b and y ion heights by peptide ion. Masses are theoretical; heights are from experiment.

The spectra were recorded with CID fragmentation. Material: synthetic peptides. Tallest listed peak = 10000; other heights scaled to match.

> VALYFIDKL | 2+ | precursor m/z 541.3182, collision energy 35
(171.11,968) "b2"
(260.20,645) "y2"
(284.20,4517) "b3"
(375.22,968) "y3"
(447.26,3225) "b4"
(456.27,2903) "y7²⁺"
(475.77,2581) "b8²⁺"
(488.31,1613) "y4"
(491.78,4194) "y8²⁺"
(594.33,1936) "b5"
(635.38,2903) "y5"
(707.41,3225) "b6"
(798.44,5806) "y6"
(822.44,2903) "b7"
(911.52,4517) "y7"
(950.53,10000) "b8"

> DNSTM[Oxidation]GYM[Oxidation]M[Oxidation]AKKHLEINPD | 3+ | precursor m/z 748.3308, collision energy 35
(230.08,200) "b2"
(231.10,1000) "y2"
(345.14,200) "y3"
(547.30,200) "y9²⁺"
(639.74,100) "b11²⁺"
(656.34,200) "y11²⁺"
(700.35,400) "y6"
(703.79,900) "b12²⁺"
(811.39,100) "y13²⁺"
(828.86,400) "b14²⁺"
(839.90,1400) "y14²⁺"
(893.38,500) "b15²⁺"
(913.42,1100) "y15²⁺"
(932.31,300) "b8"
(949.93,1500) "b16²⁺"
(963.94,1600) "y16²⁺"
(965.51,900) "y8"
(1007.46,10000) "y17²⁺"

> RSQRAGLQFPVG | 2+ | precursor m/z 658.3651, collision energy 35
(244.14,488) "b2"
(272.16,7319) "y3"
(328.68,244) "b6²⁺"
(372.20,732) "b3"
(385.23,975) "b7²⁺"
(419.23,4634) "y4"
(449.25,6099) "b8²⁺"
(472.77,732) "y9²⁺"
(522.79,8779) "b9²⁺"
(528.30,2683) "b4"
(536.80,488) "y10²⁺"
(547.29,975) "y5"
(571.31,6587) "b10²⁺"
(580.31,975) "y11²⁺"
(599.34,3416) "b5"
(620.85,10000) "b11²⁺"
(769.44,975) "b7"
(788.43,488) "y8"
(897.50,975) "b8"
(944.53,975) "y9"
(1044.57,1219) "b9"
(1072.59,1219) "y10"
(1141.62,975) "b10"
(1159.62,4390) "y11"

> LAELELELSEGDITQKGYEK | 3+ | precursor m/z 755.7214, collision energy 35
(314.17,600) "b3"
(427.26,500) "b4"
(556.30,500) "b5"
(569.79,300) "y10²⁺"
(624.34,100) "y5"
(634.31,600) "y11²⁺"
(669.38,400) "b6"
(677.83,1899) "y12²⁺"
(734.37,1899) "y13²⁺"
(798.42,1700) "b7"
(855.43,4199) "y15²⁺"
(911.51,600) "b8"
(919.95,5801) "y16²⁺"
(976.50,5098) "y17²⁺"
(1041.02,10000) "y18²⁺"
(1076.54,2300) "y19²⁺"
(1081.55,200) "y9"

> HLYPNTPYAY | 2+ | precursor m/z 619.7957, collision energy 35
(182.08,400) "y1"
(251.15,200) "b2"
(253.12,600) "y2"
(412.21,300) "b7²⁺"
(414.21,1600) "b3"
(493.74,3201) "b8²⁺"
(513.23,5000) "y4"
(529.26,10000) "b9²⁺"
(726.36,5601) "b6"
(728.33,100) "y6"
(825.38,1600) "y7"
(986.47,1600) "b8"
(988.44,100) "y8"
(1057.51,2800) "b9"

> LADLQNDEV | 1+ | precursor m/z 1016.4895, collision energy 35
(300.16,200) "b3"
(413.24,400) "b4"
(476.20,200) "y4"
(541.30,1600) "b5"
(604.26,1600) "y5"
(655.34,1000) "b6"
(717.34,900) "y6"
(770.37,3601) "b7"
(832.37,600) "y7"
(899.41,10000) "b8"
(903.41,100) "y8"

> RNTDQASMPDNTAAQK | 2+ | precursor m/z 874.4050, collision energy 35
(275.17,110) "y2"
(346.21,659) "y3"
(417.25,220) "y4"
(487.23,2637) "b4"
(488.23,439) "y9²⁺"
(518.29,220) "y5"
(531.75,220) "y10²⁺"
(615.28,659) "b5"
(632.34,3406) "y6"
(666.29,439) "b12²⁺"
(686.32,769) "b6"
(688.81,330) "y13²⁺"
(737.32,220) "b14²⁺"
(739.33,330) "y14²⁺"
(747.36,110) "y7"
(773.35,1758) "b7"
(796.35,220) "y15²⁺"
(801.35,1868) "b15²⁺"
(844.42,10000) "y8"
(904.39,3955) "b8"
(975.46,2307) "y9"
(1062.49,3296) "y10"
(1116.47,2527) "b10"
(1133.53,1868) "y11"
(1261.58,2197) "y12"
(1331.56,330) "b12"
(1402.60,659) "b13"
(1473.64,1208) "b14"
(1601.70,330) "b15"

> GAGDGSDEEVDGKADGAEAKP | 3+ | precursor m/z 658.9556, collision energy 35
(301.11,800) "b4"
(315.20,100) "y3"
(358.14,100) "b5"
(444.25,500) "y4"
(445.17,200) "b6"
(472.25,2400) "y10²⁺"
(515.28,100) "y5"
(529.76,4399) "y11²⁺"
(560.19,300) "b7"
(572.30,1000) "y6"
(579.29,1400) "y12²⁺"
(609.25,300) "b13²⁺"
(643.81,1600) "y13²⁺"
(644.77,800) "b14²⁺"
(687.33,500) "y7"
(689.24,200) "b8"
(702.28,700) "b15²⁺"
(708.34,1400) "y14²⁺"
(730.79,200) "b16²⁺"
(758.37,900) "y8"
(766.31,2900) "b17²⁺"
(809.37,2200) "y16²⁺"
(818.28,200) "b9"
(830.83,700) "b18²⁺"
(837.88,8799) "y17²⁺"
(886.46,1200) "y9"
(895.39,3000) "y18²⁺"
(917.35,700) "b10"
(923.90,10000) "y19²⁺"
(930.40,200) "b20²⁺"
(943.48,500) "y10"
(959.42,100) "y20²⁺"
(1032.38,700) "b11"
(1058.51,200) "y11"

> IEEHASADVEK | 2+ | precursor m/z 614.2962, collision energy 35
(243.13,500) "b2"
(375.22,800) "y3"
(427.19,400) "b8²⁺"
(428.71,1000) "y8²⁺"
(490.25,400) "y4"
(493.23,700) "y9²⁺"
(509.24,200) "b4"
(541.24,1000) "b10²⁺"
(557.75,10000) "y10²⁺"
(561.29,500) "y5"
(580.27,1600) "b5"
(648.32,1400) "y6"
(719.36,1500) "y7"
(853.37,1300) "b8"
(856.42,1200) "y8"
(952.44,500) "b9"
(985.46,800) "y9"
(1081.48,400) "b10"

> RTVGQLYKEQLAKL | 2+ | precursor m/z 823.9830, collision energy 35
(258.16,100) "b2"
(260.20,300) "y2"
(331.23,300) "y3"
(357.22,300) "b3"
(414.25,200) "b4"
(444.32,200) "y4"
(538.30,200) "b9²⁺"
(542.30,1000) "b5"
(553.33,300) "y9²⁺"
(572.38,300) "y5"
(602.33,400) "b10²⁺"
(655.39,1700) "b6"
(658.87,900) "b11²⁺"
(694.39,2200) "b12²⁺"
(701.42,600) "y6"
(745.93,100) "y13²⁺"
(758.44,10000) "b13²⁺"
(818.45,1000) "b7"
(829.51,200) "y7"
(946.55,1801) "b8"
(992.58,300) "y8"
(1075.59,1300) "b9"
(1105.66,100) "y9"
(1203.65,1000) "b10"
(1316.73,1300) "b11"
(1387.77,1600) "b12"
(1389.81,100) "y12"

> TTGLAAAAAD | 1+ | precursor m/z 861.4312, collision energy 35
(373.21,10000) "b4"
(418.19,100) "y5"
(444.25,2200) "b5"
(489.23,1700) "y6"
(515.28,600) "b6"
(586.32,500) "b7"
(602.31,600) "y7"
(657.36,900) "b8"
(659.34,100) "y8"
(728.39,1200) "b9"

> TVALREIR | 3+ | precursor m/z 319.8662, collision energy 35
(175.12,482) "y1"
(201.12,2529) "b2"
(272.16,241) "b3"
(287.18,361) "y4²⁺"
(288.20,241) "y2"
(343.72,241) "y5²⁺"
(379.24,10000) "y6²⁺"
(428.77,482) "y7²⁺"